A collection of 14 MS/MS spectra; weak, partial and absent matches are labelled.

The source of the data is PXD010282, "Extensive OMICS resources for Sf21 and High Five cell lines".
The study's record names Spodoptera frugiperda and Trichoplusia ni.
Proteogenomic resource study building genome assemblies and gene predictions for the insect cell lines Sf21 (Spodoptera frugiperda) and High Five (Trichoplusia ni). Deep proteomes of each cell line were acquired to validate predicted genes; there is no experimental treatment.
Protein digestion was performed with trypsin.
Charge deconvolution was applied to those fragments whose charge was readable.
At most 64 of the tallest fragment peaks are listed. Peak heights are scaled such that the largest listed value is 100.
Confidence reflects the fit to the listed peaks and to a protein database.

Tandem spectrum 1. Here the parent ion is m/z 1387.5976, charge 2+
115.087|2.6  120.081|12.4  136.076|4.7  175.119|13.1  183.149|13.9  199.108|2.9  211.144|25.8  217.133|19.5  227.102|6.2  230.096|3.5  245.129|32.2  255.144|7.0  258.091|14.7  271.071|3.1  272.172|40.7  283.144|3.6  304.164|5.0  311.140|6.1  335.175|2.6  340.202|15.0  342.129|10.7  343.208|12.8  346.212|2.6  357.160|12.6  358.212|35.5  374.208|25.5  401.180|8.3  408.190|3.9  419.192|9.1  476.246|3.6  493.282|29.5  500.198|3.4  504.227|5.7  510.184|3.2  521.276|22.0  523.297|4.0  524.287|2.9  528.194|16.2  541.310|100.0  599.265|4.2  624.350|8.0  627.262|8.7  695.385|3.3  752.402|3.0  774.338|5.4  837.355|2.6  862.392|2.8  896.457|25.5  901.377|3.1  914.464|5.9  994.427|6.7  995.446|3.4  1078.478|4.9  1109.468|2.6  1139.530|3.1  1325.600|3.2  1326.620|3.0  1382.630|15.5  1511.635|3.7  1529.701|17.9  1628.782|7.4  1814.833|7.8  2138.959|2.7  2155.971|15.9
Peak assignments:
ion	m/z
y1 +R	175.119
y2 +P	272.172
y3 +A	343.208
y5 +PT	541.310
y10	994.427
y11 +D	1109.468
b2 +FP	245.129
b3 +L	358.212
b4 +Y	521.276
b7 +PED	862.392
y2-17	255.144
y5-18	523.297
y5-17	524.287
y6-98	624.350
y7-98	695.385
y8-98	752.402
y10-98	896.457
y14-98	1325.600
y15-98	1382.630
y16-98	1529.701
y19-98	1814.833
y22-98	2155.971
y22-98^2	1078.478
b3-18	340.202
a2	217.133
a4	493.282
internal PL-28	183.149
internal PT	199.108
internal PL	211.144
internal PE	227.102
internal VFG	304.164
internal PED	342.129
internal PLY	374.208
internal PEDGE	528.194
internal PEDGEV	627.262
imm. F	120.081
imm. Y	136.076
Candidate peptides:
- FPLYPEDGEVFGGEQDGSGAT(+79.97)PTAPR	0.98
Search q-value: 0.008
Precursor neutral mass: 2773.181 Da
Residues whose order the peaks leave open: F1-P2, P5-D7, G8-Q15, G17-T21, P22-T23

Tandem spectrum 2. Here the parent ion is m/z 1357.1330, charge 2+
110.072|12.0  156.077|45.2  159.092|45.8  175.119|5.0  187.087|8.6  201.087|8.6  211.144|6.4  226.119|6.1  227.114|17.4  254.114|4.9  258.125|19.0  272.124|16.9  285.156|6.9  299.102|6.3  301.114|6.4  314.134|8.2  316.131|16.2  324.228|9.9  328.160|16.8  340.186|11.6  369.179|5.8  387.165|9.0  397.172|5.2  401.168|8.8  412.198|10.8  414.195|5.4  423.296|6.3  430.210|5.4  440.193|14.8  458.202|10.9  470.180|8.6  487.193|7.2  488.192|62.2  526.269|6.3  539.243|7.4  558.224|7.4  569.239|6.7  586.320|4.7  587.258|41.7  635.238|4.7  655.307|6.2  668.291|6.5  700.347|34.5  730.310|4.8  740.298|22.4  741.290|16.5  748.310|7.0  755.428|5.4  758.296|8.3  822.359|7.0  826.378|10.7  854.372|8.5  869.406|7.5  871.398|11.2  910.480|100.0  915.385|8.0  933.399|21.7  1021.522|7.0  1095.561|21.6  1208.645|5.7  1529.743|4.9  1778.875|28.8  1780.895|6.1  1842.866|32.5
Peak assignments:
ion	m/z
y1 +H	156.077
y2 +A	227.114
y3 +T	328.160
y4 +C(+57.02)	488.192
y5 +V	587.258
y6 +L	700.347
y8 +PI	910.480
y10 +GQ	1095.561
y11 +L	1208.645
y14 +SSM(+15.99)	1529.743
y17 +PTD	1842.866
b2 +EA	201.087
b3 +A	272.124
b4 +W	458.202
b8	871.398
y4-18	470.180
y9-17	1021.522
y17-64	1778.875
b3-18	254.114
b4-18	440.193
b5-18	569.239
b7-18	740.298
b7-17	741.290
b8-17	854.372
a4	430.210
internal LP	211.144
internal QP	226.119
internal AW	258.125
internal NGL	285.156
internal ENG	301.114
internal PTD	314.134
internal WE	316.131
internal PIL	324.228
internal AWE	387.165
internal PTDS	401.168
internal ENGL	414.195
internal PILV	423.296
internal WENG	487.193
internal PTDSSM(+15.99)	635.238
imm. H	110.072
imm. W	159.092
Candidate peptides:
- EAAWENGLPTDSSM(+15.99)LGQPILVC(+57.02)TAH	0.99
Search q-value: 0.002
Precursor neutral mass: 2712.251 Da
Residues whose order the peaks leave open: E1-A2, E5-L8, P9-D11, S12-M14, G16-Q17, P18-I19

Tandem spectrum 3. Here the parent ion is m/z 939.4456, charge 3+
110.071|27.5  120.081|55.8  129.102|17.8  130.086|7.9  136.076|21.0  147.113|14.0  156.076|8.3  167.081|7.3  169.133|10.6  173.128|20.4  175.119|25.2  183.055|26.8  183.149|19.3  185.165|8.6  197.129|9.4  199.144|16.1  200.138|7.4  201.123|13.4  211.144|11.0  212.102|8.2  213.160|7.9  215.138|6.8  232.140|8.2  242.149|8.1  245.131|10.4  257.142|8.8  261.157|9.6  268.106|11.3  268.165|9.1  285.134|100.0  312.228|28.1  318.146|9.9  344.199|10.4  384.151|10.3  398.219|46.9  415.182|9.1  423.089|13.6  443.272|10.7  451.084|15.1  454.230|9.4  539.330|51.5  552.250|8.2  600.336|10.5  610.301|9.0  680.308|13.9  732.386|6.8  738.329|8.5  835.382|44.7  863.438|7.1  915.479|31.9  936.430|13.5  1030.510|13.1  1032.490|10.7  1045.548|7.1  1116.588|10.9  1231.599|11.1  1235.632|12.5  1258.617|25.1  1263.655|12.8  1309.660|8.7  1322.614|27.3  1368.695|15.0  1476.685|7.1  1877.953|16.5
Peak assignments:
ion	m/z
y1 +K	147.113
y2 +N	261.157
y10	1231.599
b2 +FH	285.134
b3 +I	398.219
y1-18	129.102
y1-17	130.086
a2	257.142
internal LAG	242.149
internal PTSE	415.182
imm. H	110.071
imm. F	120.081
Candidate peptides:
- FHIPTSELAGDMDAVEAFHQQVMNK isolated at M+1	0.60
Precursor neutral mass: 2815.315 Da (M+1 peak)

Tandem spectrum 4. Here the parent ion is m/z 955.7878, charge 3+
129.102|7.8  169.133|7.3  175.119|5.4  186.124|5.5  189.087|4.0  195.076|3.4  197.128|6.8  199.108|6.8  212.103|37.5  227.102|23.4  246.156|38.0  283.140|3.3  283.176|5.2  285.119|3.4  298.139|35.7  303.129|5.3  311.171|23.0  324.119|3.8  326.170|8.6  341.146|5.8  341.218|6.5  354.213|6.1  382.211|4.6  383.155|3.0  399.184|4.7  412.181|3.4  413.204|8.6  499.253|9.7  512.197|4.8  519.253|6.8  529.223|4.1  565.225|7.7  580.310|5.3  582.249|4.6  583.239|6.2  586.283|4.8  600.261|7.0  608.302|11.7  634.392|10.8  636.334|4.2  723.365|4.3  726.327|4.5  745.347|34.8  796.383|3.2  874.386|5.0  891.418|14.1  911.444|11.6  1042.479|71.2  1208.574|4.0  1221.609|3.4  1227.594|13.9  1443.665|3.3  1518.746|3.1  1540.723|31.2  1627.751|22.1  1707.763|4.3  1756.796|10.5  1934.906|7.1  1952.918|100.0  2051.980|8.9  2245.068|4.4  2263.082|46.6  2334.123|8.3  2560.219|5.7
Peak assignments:
ion	m/z
y1 +R	175.119
y2 +A	246.156
y5 +ASD	519.253
y7 +PE	745.347
y8 +E	874.386
y10 +PA	1042.479
y12 +GK	1227.594
y14 +SE	1443.665
y15 +P	1540.723
y16 +S	1627.751
y17 +E	1756.796
y19 +PV	1952.918
y20 +V	2051.980
y22 +PN	2263.082
y23 +A	2334.123
y25 +PE	2560.219
b2 +TS	189.087
b3 +N	303.129
b5 +PE	529.223
b6 +A	600.261
y19-18	1934.906
y22-18	2245.068
b3-18	285.119
b4-17	383.155
b5-17	512.197
b6-18	582.249
b6-17	583.239
internal VP-28	169.133
internal GK	186.124
internal VP	197.128
internal PE-28	199.108
internal NP	212.103
internal PE	227.102
internal APN	283.140
internal GKP	283.176
internal PEA	298.139
internal PNV	311.171
internal PVE	326.170
internal NPE	341.146
internal GKPA	354.213
internal APNV	382.211
internal NPEA	412.181
internal PVES	413.204
internal PSEGK	499.253
internal PEAPNV	608.302
internal PNVPVE	636.334
Candidate peptides:
- TSNPEAPNVPVESPSEGKPAEPEASDAR isolated at M+3	0.99
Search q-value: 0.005
Precursor neutral mass: 2864.342 Da (M+3 peak)
Residues whose order the peaks leave open: T1-S2, P4-E5, P7-N8, P10-V11, S15-E16, G17-K18, P19-A20, P22-E23, A24-D26

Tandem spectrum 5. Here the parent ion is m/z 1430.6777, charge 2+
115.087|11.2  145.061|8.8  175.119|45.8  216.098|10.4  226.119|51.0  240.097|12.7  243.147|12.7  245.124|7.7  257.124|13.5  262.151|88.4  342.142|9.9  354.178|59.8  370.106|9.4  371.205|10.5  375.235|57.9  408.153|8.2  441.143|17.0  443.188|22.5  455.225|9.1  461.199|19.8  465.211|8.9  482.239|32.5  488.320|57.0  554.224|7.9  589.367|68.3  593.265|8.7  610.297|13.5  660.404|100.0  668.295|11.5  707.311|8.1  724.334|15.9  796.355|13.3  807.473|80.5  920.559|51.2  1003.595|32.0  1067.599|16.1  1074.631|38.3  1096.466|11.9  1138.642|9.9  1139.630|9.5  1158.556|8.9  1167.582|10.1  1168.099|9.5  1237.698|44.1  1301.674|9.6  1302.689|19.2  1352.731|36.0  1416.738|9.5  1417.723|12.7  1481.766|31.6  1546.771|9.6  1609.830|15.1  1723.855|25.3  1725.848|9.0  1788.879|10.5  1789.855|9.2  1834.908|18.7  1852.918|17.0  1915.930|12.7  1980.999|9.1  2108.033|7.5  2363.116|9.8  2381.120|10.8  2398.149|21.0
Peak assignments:
ion	m/z
y1 +R	175.119
y2 +S	262.151
y3 +I	375.235
y4 +L	488.320
y5 +T	589.367
y6 +A	660.404
y7 +F	807.473
y8 +L	920.559
y9 +M(+15.99)	1067.599
y16	1915.930
b2 +SG	145.061
b5 +SQT	461.199
y2-17	245.124
y9-64	1003.595
y10-64	1074.631
y11-64	1237.698
y13-64	1481.766
y14-64	1609.830
y15-64	1723.855
y18-64	2108.033
b4-18	342.142
b5-18	443.188
b7-18	668.295
b8-18	796.355
internal SQ	216.098
internal PQ	226.119
internal QQ	257.124
internal PQQ	354.178
internal QTPQ	455.225
internal PQQQ	482.239
internal PQQQQ	610.297
internal PQQQQN	724.334
Candidate peptides:
- SGSQTPQQQQNQEDYAM(+15.99)LFATLISR isolated at M+3	0.90
- SGSQTPQQQ(+0.98)QNQEDYAM(+15.99)LFATLISR isolated at M+2	0.05
A deamidated peptide is hard to tell from a heavier isotope of the unmodified one.
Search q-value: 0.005
Precursor neutral mass: 2859.341 Da (M+3 peak)
Residues whose order the peaks leave open: S1-G2, S3-T5, P6-Q9, Q10-A16

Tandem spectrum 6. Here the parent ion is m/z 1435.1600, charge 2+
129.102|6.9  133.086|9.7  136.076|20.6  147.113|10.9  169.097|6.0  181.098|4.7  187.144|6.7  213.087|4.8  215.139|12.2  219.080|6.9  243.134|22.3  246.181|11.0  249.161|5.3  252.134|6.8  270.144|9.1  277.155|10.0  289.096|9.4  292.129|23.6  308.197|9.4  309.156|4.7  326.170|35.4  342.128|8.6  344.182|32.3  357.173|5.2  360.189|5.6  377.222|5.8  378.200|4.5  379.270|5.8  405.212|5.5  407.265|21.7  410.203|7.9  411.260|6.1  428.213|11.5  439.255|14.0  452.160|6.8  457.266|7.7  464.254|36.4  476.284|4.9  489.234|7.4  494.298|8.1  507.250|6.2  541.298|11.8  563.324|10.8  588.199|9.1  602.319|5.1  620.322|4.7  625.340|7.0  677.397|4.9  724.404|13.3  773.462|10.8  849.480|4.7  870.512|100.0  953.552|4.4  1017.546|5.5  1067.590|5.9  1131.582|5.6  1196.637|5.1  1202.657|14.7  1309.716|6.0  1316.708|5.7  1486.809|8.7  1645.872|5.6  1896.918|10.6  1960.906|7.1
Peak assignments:
ion	m/z
y1 +K	147.113
y2 +V	246.181
y3 +M	377.222
y4 +S	464.254
y5 +V	563.324
y7 +PL	773.462
y8 +P	870.512
y9 +M(+15.99)	1017.546
y10 +N	1131.582
y17	1960.906
b2 +LE	243.134
b3 +T	344.182
b4 +L	457.266
y1-18	129.102
y9-64	953.552
y10-64	1067.590
y11-64	1196.637
y12-64	1309.716
y17-64	1896.918
b3-18	326.170
b4-18	439.255
b5-18	602.319
a2	215.139
internal SM	219.080
internal LY-28	249.161
internal LY	277.155
internal QC(+57.02)	289.096
internal YQ	292.129
internal PPL	308.197
internal PED	342.128
internal TLY-18	360.189
internal TLY	378.200
internal LYQ	405.212
internal PPLV	407.265
internal YQC(+57.02)	452.160
internal PPLVS	494.298
internal PEDMD	588.199
internal PPLVSM	625.340
imm. Y	136.076
Candidate peptides:
- LETLYQC(+57.02)PEDMDLENM(+15.99)PPLVSMVK isolated at M+1	0.95
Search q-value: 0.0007
Precursor neutral mass: 2868.305 Da (M+1 peak)
Residues whose order the peaks leave open: L1-E2, Y5-C7, P8-E14, P18-L19

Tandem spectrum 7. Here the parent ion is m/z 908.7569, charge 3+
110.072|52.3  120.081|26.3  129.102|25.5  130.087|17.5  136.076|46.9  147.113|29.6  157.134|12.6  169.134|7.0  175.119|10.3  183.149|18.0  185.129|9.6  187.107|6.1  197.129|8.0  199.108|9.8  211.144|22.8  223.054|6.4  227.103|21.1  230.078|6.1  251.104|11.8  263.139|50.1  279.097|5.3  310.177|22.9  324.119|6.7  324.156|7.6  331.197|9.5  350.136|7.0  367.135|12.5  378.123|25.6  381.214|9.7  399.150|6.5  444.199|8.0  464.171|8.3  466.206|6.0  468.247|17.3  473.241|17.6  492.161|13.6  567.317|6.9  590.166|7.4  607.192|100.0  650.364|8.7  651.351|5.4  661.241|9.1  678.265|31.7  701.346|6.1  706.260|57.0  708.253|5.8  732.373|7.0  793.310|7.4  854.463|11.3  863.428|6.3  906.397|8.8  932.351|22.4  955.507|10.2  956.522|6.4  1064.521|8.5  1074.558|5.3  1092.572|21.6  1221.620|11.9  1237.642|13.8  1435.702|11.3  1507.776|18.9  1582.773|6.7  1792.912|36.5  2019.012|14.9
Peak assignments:
ion	m/z
y1 +K	147.113
y2 +Y	310.177
y3 +A	381.214
y4 +S	468.247
y5 +V	567.317
y8 +TSV	854.463
y9 +T	955.507
y10 +H	1092.572
y11 +E	1221.620
y13 +DV	1435.702
y14 +F	1582.773
y16 +PL	1792.912
y18 +PE	2019.012
b3 +C(+39.99)PH	378.123
b4 +N	492.161
b5 +D	607.192
b6 +V	706.260
b8 +PE	932.351
y1-18	129.102
y1-17	130.087
y10-18	1074.558
b2-18	223.054
b5-17	590.166
a4	464.171
a6	678.265
internal VP-28	169.134
internal PL-28	183.149
internal SV	187.107
internal VP	197.129
internal PE-28	199.108
internal PL	211.144
internal PE	227.103
internal ND	230.078
internal PEP	324.156
internal HND	367.135
internal HNDV	466.206
internal PLFD	473.241
internal PLFDVE	701.346
imm. H	110.072
imm. F	120.081
imm. Y	136.076
Candidate peptides:
- C(+39.99)PHNDVPEPLFDVEHTTSVVSAYK	0.70
Precursor neutral mass: 2723.249 Da

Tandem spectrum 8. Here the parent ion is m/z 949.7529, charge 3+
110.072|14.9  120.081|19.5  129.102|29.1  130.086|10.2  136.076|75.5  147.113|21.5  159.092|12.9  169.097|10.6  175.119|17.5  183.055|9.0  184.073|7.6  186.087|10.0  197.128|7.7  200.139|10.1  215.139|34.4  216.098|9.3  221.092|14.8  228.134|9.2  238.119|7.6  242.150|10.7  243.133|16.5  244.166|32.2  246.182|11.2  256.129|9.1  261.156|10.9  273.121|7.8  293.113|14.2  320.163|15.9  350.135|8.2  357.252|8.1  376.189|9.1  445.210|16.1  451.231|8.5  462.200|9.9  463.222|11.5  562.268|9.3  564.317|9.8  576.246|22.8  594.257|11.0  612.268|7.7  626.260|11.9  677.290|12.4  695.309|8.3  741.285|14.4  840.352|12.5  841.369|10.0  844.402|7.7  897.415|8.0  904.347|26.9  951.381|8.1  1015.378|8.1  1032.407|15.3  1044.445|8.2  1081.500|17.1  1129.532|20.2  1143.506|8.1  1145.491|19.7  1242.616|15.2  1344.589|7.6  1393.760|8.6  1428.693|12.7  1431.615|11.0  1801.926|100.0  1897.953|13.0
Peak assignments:
ion	m/z
y1 +K	147.113
y2 +N	261.156
y4 +M(+15.99)W(+31.99)	626.260
y5 +D	741.285
y6 +Y	904.347
y7 +Q	1032.407
y8 +L	1145.491
b2 +YG	221.092
b3 +V	320.163
b5 +YE	612.268
y1-18	129.102
y1-17	130.086
y3-17	462.200
y5-64	677.290
y6-64	840.352
y7-17	1015.378
y8-64	1081.500
y14-17^2	841.369
b5-18	594.257
b6-18	695.309
b9-18	1044.445
internal SPA-18	238.119
internal SPA	256.129
internal SQG	273.121
internal YEG	350.135
imm. Y	136.076
imm. W	159.092
Candidate peptides:
- YGVYETYEGSPASQGILQYDM(+15.99)W(+31.99)NK	0.40
Precursor neutral mass: 2846.237 Da

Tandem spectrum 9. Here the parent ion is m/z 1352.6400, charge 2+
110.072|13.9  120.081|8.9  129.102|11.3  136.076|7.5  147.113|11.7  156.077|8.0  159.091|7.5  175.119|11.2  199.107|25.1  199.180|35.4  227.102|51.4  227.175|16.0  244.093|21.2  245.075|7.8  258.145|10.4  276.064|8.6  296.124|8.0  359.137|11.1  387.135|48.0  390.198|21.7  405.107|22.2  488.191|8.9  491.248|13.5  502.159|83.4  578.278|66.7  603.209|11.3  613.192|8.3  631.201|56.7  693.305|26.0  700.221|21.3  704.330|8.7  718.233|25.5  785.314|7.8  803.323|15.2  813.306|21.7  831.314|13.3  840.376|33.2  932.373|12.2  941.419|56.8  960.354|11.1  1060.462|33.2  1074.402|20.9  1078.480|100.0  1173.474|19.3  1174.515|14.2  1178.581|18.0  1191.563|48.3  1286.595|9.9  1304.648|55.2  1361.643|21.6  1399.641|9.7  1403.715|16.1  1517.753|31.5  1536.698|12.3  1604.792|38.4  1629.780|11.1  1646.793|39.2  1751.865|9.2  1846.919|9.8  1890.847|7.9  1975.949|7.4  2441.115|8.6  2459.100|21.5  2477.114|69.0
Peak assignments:
ion	m/z
y1 +K	147.113
y3 +NE	390.198
y4 +T	491.248
y5 +S	578.278
y6 +D	693.305
y7 +F	840.376
y8 +T	941.419
y9 +H	1078.480
y10 +L	1191.563
y11 +L	1304.648
y12 +V	1403.715
y13 +N	1517.753
y14 +E	1646.793
y16 +SI	1846.919
y17 +E	1975.949
y21	2477.114
b2 +IL	227.175
b12	1399.641
y1-18	129.102
y2-18	258.145
y9-18	1060.462
y14-17	1629.780
y21-18	2459.100
y22-18^2	1286.595
a2	199.180
internal PE-28	199.107
internal PE	227.102
internal EN	244.093
internal DE	245.075
internal C(+57.02)D	276.064
internal PEC(+57.02)	387.135
internal EC(+57.02)D	405.107
internal PEC(+57.02)D	502.159
internal PEC(+57.02)DE	631.201
internal PEC(+57.02)DES	718.233
imm. H	110.072
imm. F	120.081
Candidate peptides:
- ILPEC(+57.02)DESIENVLLHTFDSTNEK isolated at M+1	0.99
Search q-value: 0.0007
From protein: Uncharacterized protein LOC118276642 (LOC118276642, A0A9R0DYB3)
Protein positions: 920-942
Precursor neutral mass: 2703.265 Da (M+1 peak)
Residues whose order the peaks leave open: P3-D6, S8-I9, N21-E22

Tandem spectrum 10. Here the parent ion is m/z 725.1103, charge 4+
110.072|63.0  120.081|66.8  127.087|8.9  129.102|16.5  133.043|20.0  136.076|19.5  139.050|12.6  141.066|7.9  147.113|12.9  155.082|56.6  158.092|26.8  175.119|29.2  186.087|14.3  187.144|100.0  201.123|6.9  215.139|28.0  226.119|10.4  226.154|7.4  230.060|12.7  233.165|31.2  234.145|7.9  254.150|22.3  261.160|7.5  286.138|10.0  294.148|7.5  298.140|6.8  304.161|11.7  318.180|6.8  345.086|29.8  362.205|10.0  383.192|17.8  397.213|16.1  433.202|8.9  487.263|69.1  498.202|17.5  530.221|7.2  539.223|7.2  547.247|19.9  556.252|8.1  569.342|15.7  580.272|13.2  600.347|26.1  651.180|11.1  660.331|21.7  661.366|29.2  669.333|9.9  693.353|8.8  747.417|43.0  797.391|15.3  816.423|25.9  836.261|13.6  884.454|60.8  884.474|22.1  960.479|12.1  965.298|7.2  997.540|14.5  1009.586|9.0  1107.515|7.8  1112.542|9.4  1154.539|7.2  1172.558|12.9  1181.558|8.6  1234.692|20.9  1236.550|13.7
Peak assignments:
ion	m/z
y1 +R	175.119
y5	487.263
y6 +I	600.347
y7 +F	747.417
y8 +H	884.474
b2 +PG	155.082
b3 +V	254.150
b4 +E	383.192
y1-17	158.092
a2	127.087
a3	226.154
internal GVE	286.138
imm. H	110.072
imm. F	120.081
imm. Y	136.076
Candidate peptides:
- PGVELYGQHTNSDSSVTQIHFIPGTGR	0.90
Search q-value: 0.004
Precursor neutral mass: 2896.412 Da
Residues whose order the peaks leave open: P1-G2, L5-I19, P23-G26

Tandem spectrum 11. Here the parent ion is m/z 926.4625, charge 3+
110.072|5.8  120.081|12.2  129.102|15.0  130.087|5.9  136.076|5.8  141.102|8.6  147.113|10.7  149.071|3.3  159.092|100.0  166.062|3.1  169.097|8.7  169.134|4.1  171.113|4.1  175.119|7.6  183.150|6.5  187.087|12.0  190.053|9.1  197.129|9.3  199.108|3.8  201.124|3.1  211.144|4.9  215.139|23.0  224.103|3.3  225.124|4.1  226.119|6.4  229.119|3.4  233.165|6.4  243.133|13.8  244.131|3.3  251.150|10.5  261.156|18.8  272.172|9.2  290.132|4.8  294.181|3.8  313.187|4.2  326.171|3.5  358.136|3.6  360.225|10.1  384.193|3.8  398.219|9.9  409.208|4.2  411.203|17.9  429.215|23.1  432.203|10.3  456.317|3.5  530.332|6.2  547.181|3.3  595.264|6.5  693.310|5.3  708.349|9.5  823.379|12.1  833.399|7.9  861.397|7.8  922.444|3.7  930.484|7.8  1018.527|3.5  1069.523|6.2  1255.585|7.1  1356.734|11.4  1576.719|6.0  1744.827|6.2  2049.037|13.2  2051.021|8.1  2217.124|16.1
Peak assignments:
ion	m/z
y1 +K	147.113
y2 +N	261.156
y3 +V	360.225
y5 +GI	530.332
y9	1018.527
y12 +PQI	1356.734
y18	2049.037
y20 +PA	2217.124
b2 +EI	243.133
b3 +W	429.215
b14^2	823.379
y1-18	129.102
y1-17	130.087
y2-17	244.131
b2-18	225.124
b3-18	411.203
a2	215.139
internal PA-28	141.102
internal PA	169.097
internal LG	171.113
internal PT	199.108
internal PQ	226.119
internal PTWGNH	693.310
imm. H	110.072
imm. W	159.092
Candidate peptides:
- EIWMPAPTWGNHPQIC(+57.02)NTLGIVNK isolated at M+1	0.90
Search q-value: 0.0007
Precursor neutral mass: 2776.366 Da (M+1 peak)
Residues whose order the peaks leave open: E1-I2, P5-A6, P7-H12, P13-Q14, C16-L19, G20-I21

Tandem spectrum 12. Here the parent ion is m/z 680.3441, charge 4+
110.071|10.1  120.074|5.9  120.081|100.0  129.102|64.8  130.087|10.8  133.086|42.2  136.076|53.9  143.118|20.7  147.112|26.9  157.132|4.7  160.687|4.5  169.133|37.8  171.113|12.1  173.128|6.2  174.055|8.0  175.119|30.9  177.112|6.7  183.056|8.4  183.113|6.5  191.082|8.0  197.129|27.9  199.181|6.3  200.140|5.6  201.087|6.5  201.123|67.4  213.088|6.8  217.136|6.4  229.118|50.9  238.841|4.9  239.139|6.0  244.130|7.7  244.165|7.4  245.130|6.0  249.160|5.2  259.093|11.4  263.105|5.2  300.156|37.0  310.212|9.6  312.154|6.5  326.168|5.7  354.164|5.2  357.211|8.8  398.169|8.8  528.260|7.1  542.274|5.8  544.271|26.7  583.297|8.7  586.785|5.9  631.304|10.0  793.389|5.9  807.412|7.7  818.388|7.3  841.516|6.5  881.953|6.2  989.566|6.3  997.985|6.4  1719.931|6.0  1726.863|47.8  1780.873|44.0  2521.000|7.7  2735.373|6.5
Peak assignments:
ion	m/z
y1 +K	147.112
y5	544.271
y6 +S	631.304
y16	1780.873
y18^2 +VD	997.985
b2 +VE	229.118
b3 +A	300.156
b5 +VE	528.260
b16	1726.863
y1-18	129.102
y1-17	130.087
y2-18	244.130
a2	201.123
internal AV-28	143.118
internal PV-28	169.133
internal AV	171.113
internal PV	197.129
internal EA	201.087
internal DP	213.088
internal PVL	310.212
internal VDP	312.154
internal VEP	326.168
internal PAND	398.169
imm. F	120.081
Candidate peptides:
- VEAVEPVVDPVLVLDNIFTSPANDK and a calcium ion in place of two protons (+37.947 Da), position not fixed by the fragments	0.40
Precursor neutral mass: 2717.347 Da

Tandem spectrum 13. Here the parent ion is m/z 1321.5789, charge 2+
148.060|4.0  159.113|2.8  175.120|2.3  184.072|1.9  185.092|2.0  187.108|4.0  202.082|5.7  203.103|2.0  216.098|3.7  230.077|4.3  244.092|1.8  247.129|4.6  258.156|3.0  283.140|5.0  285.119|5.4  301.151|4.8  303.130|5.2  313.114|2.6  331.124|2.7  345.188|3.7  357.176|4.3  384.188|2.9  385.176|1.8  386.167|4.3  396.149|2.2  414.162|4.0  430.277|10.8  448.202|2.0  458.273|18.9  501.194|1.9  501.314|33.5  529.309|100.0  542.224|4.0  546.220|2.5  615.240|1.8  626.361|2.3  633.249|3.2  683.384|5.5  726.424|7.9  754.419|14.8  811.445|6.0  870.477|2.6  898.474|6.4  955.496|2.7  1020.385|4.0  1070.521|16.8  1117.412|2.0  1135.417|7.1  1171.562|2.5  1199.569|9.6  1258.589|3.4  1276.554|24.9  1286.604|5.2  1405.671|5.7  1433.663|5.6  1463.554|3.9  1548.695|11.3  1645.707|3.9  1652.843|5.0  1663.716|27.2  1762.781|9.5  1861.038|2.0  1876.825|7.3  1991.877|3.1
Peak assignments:
ion	m/z
y1 +E	148.060
y2 +V	247.129
y4 +NS	448.202
b2 +RT	258.156
b3 +S	345.188
b4 +L	458.273
b5 +A	529.309
b6 +P	626.361
b7 +G	683.384
b8 +A	754.419
b9 +G	811.445
b10 +S	898.474
b11 +G	955.496
b12 +D	1070.521
b13 +E	1199.569
b14 +S	1286.604
b15 +F	1433.663
b16 +D	1548.695
b17 +D	1663.716
b18 +V	1762.781
b19 +N	1876.825
b20 +D	1991.877
b17-18	1645.707
a4	430.277
a5	501.314
a8	726.424
a10	870.477
a15	1405.671
internal SV-28	159.113
internal NS-18	184.072
internal TT-18	185.092
internal SV	187.108
internal NS	202.082
internal TT	203.103
internal TN	216.098
internal ND	230.077
internal PGAG	283.140
internal TNS-18	285.119
internal NSV	301.151
internal TNS	303.130
internal NDT-18	313.114
internal NDT	331.124
Candidate peptides:
- RTSLAPGAGSGDESFDDVNDTTNSVE isolated at M+1	0.99
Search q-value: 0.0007
Precursor neutral mass: 2641.143 Da (M+1 peak)
Residues whose order the peaks leave open: R1-T2, N23-S24

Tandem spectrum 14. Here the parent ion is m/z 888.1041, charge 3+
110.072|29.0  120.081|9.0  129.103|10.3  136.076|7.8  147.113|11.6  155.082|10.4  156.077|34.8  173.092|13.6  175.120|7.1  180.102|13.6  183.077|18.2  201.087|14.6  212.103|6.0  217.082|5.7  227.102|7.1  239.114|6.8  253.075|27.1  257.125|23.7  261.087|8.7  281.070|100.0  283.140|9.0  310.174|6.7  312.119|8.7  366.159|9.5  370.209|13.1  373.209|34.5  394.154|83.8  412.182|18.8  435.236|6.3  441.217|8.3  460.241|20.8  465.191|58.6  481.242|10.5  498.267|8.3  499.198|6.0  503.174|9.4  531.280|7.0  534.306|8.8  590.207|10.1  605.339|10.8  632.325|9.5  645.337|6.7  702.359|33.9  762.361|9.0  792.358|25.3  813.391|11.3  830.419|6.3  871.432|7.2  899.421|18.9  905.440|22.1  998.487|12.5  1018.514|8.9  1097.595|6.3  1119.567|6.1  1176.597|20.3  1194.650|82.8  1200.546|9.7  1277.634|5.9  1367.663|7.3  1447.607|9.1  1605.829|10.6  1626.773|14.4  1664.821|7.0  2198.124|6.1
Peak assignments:
ion	m/z
y1 +K	147.113
y3 +PE	373.209
y4 +S	460.241
y5 +A	531.280
y6 +T	632.325
y7 +C(+57.02)	792.358
y8 +L	905.440
y10 +TL	1119.567
y11 +G	1176.597
y12 +T	1277.634
y16	1664.821
y21	2198.124
b2 +C(+39.99)H	281.070
b3 +L	394.154
b4 +A	465.191
b7 +PIS	762.361
b8 +H	899.421
b9 +V	998.487
y1-18	129.103
b13-18	1367.663
b16-18	1626.773
a2	253.075
a3	366.159
internal AT-18	155.082
internal AT	173.092
internal PE	227.102
internal PISH	435.236
internal PISHV	534.306
internal PISHVA	605.339
imm. H	110.072
Candidate peptides:
- C(+39.99)HLAPISHVATNTTGTLLC(+57.02)TASPEK	0.75
Precursor neutral mass: 2661.290 Da